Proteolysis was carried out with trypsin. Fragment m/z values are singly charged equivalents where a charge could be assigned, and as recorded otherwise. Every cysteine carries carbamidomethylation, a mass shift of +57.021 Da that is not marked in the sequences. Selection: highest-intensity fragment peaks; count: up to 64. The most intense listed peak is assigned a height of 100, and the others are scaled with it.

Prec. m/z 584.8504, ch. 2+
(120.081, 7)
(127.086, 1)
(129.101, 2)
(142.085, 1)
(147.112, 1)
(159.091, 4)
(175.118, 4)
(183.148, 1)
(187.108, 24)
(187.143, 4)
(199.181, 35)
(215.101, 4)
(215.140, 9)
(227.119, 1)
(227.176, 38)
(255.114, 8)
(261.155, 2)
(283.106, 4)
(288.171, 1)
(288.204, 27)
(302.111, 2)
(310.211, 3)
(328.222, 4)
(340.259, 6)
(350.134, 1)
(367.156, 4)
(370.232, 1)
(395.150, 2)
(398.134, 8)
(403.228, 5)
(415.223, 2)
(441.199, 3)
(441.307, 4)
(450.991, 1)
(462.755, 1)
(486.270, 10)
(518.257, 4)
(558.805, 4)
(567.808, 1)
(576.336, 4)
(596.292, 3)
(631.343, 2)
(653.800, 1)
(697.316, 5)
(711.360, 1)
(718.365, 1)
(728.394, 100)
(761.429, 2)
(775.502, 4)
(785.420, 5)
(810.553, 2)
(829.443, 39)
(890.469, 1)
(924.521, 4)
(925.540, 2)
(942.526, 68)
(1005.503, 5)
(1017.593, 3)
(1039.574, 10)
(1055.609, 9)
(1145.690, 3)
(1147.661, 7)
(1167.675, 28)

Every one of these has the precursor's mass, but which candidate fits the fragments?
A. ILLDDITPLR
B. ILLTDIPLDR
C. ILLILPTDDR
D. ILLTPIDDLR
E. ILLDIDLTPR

D, sequence ILLTPIDDLR.

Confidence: near certain
Assigned peaks: 175.118: y1 | 288.204: y2 | 403.228: y3 | 518.257: y4 | 631.343: y5 | 728.394: y6 | 829.443: y7 | 415.223: y7 2+ | 942.526: y8 | 1055.609: y9 | 227.176: b2 | 340.259: b3 | 441.307: b4 | 711.360: y6-NH3 | 924.521: y8-H2O | 199.181: a2 | 576.336: parent-NH3 2+ | 187.143: internal-LT-CO | 215.140: internal-LT | 310.211: internal-LLT-H2O | 328.222: internal-LLT | 441.199: internal-PIDD